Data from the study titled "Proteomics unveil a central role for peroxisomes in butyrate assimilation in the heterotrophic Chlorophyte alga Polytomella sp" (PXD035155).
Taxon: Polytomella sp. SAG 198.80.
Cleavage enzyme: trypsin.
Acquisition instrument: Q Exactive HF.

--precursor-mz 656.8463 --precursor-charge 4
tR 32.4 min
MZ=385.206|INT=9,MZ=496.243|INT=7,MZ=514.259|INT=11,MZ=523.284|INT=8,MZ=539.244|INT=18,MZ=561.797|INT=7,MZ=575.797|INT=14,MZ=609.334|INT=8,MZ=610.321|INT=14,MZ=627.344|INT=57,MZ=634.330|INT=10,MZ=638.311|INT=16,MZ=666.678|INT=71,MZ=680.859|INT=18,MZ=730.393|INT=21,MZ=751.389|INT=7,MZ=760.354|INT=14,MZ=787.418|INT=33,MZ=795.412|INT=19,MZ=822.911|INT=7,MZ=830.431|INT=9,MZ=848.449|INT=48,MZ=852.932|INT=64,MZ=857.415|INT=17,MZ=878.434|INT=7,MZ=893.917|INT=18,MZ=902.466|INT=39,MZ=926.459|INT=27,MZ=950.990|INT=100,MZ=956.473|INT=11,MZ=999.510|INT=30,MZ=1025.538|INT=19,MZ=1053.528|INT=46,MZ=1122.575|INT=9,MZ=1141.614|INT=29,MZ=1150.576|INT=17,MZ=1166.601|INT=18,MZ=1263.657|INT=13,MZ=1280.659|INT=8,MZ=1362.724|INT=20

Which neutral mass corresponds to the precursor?
2623.356 Da, i.e. (m/z − 1.00728) × 4.

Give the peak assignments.
y4+ (539.244), y5+ (638.311), y6+ (751.389), y7+ (848.449), y10+ (1141.614), y13++ (795.412), y14++ (852.932), y15++ (902.466), y16++ (950.990), y16+++ (634.330), y17++ (999.510), y17+++ (666.678), b5+ (514.259), b6+ (627.344), y7-H2O+ (830.431), b5-H2O+ (496.243), b6-H2O+ (609.334), b6-NH3+ (610.321), int PSSI (385.206), int PVDEYR (760.354)

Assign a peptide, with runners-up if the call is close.
NKPSSIPPVDEYRPPVPLVNYDK, confident

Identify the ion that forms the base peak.
The signal at m/z 950.990 corresponds to y16++, namely the last 16 residues (PVDEYRPPVPLVNYDK), charge 2+.

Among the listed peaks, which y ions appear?
y4, y5, y6, y7, y10, y13, y14, y15, y16 and y17.

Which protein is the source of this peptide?
Uncharacterized protein (PPAR00522_LOCUS21113, A0A7S0VJV3, Polytomella parva), residues 13 to 35.

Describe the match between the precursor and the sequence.
m/z calculated: 656.8484. Resulting error: -3.2 ppm.